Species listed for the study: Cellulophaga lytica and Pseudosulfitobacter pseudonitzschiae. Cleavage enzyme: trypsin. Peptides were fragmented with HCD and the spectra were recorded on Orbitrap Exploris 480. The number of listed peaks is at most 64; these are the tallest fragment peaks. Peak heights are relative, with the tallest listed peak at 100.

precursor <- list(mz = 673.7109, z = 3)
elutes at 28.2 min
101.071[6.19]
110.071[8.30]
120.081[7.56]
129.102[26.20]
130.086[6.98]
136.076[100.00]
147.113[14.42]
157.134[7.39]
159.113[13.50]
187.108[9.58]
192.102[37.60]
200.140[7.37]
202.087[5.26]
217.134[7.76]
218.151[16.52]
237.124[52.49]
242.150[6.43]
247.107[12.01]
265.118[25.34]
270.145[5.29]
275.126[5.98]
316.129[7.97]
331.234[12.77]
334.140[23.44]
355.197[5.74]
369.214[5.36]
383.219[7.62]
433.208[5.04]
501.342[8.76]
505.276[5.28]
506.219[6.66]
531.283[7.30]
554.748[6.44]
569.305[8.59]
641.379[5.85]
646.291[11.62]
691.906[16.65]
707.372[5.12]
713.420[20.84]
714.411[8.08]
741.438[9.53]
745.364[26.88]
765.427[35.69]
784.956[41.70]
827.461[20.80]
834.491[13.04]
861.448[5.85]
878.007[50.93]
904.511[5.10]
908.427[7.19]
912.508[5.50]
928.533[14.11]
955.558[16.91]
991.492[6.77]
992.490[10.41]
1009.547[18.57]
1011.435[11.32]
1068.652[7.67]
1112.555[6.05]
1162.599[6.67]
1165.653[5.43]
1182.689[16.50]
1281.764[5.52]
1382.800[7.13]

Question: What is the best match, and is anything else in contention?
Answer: YTSVSVTVNLKNPDAVIAK
Conf.: 99%
Also possible: none found

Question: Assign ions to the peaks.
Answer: 129.10 is y1-H2O, 130.09 is y1-NH3, 136.08 is imm Y, 147.11 is y1, 159.11 is internal-SV-CO, 187.11 is internal-SV, 200.14 is y2-H2O, 218.15 is y2, 237.12 is a2, 247.11 is b2-H2O, 265.12 is b2, 331.23 is y3, 334.14 is b3-H2O, 433.21 is b4-H2O, 501.34 is y5, 641.38 is y12^2+, 691.91 is y13^2+, 713.42 is y7, 741.44 is y14^2+, 784.96 is y15^2+, 827.46 is y8, 834.49 is y16^2+, 878.01 is y17^2+, 928.53 is y18^2+, 955.56 is y9, 1068.65 is y10, 1165.65 is y11-NH3, 1182.69 is y11, 1281.76 is y12, 1382.80 is y13

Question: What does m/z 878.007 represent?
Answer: mz=878.007; ion=y17^2+; description=the last 17 residues (SVSVTVNLKNPDAVIAK), charge 2+

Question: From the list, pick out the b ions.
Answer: b2.